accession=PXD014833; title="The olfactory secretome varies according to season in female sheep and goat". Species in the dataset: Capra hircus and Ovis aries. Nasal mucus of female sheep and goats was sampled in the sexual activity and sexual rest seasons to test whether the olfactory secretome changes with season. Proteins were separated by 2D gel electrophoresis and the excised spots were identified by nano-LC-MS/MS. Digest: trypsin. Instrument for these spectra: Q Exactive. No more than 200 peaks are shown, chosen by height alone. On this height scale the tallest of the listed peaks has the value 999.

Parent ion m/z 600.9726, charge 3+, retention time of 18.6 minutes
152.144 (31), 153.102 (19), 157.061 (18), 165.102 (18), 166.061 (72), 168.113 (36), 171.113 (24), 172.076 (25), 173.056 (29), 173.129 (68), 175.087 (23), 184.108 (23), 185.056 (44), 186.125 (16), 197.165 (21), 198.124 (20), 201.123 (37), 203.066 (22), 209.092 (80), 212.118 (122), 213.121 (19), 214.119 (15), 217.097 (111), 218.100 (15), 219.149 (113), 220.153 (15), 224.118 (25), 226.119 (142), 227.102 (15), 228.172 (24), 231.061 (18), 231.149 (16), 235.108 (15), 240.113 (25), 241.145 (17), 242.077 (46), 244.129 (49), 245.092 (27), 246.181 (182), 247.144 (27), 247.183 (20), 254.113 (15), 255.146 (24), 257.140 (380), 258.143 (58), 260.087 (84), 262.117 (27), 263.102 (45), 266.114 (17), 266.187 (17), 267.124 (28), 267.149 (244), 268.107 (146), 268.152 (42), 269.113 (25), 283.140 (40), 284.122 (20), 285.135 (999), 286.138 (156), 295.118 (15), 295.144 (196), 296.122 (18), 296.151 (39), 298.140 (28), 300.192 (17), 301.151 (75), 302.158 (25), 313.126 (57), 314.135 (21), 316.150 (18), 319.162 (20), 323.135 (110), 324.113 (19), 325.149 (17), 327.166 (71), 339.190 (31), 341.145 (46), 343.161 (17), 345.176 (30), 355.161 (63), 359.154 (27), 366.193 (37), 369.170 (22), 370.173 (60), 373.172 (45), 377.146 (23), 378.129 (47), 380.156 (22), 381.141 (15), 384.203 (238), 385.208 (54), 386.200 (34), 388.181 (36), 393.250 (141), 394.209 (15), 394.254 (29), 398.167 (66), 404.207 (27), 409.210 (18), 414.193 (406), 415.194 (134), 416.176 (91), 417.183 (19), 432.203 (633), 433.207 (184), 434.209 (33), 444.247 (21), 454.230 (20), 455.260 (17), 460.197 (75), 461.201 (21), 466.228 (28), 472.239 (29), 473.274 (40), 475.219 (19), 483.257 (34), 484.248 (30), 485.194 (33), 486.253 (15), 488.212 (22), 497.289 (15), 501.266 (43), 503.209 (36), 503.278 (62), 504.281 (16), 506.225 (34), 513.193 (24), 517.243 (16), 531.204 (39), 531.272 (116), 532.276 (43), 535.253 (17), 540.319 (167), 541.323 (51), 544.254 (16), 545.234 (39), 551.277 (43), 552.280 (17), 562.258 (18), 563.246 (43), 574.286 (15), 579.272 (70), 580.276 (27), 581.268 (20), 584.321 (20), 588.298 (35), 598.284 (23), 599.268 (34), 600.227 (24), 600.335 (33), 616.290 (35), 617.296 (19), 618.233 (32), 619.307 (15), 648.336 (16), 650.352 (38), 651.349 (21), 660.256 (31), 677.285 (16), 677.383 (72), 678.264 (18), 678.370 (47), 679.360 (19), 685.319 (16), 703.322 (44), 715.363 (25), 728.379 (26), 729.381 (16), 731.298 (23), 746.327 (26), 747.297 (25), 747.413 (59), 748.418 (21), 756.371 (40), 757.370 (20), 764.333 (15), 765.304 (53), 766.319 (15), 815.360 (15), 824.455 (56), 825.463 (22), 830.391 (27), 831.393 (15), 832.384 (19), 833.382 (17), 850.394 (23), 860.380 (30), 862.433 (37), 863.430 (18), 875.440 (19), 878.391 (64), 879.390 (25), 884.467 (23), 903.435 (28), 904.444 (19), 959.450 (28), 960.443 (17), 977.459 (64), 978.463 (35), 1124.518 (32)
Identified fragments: {"246.181": "y2", "393.250": "y3", "540.319": "y4", "677.383": "y5", "339.190": "y5²⁺", "824.455": "y6", "648.336": "y11²⁺", "263.102": "b2", "378.129": "b3", "506.225": "b4", "563.246": "b5", "765.304": "b7", "878.391": "b8", "977.459": "b9", "1124.518": "b10", "228.172": "y2-H2O", "245.092": "b2-H2O", "488.212": "b4-H2O", "545.234": "b5-H2O", "660.256": "b6-H2O", "747.297": "b7-H2O", "860.380": "b8-H2O", "959.450": "b9-H2O", "235.108": "a2", "535.253": "a5", "850.394": "a8", "247.183": "y2 iso1", "394.254": "y3 iso1", "541.323": "y4 iso1", "825.463": "y6 iso1", "879.390": "b8 iso1", "978.463": "b9 iso1"}
Likeliest peptide: FN(deam)DKGDSLVFHFFVK, 0.95
PTMs: deamidation on N2; Precursor error: +4.3 ppm; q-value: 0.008; Observed mass: 1799.896 Da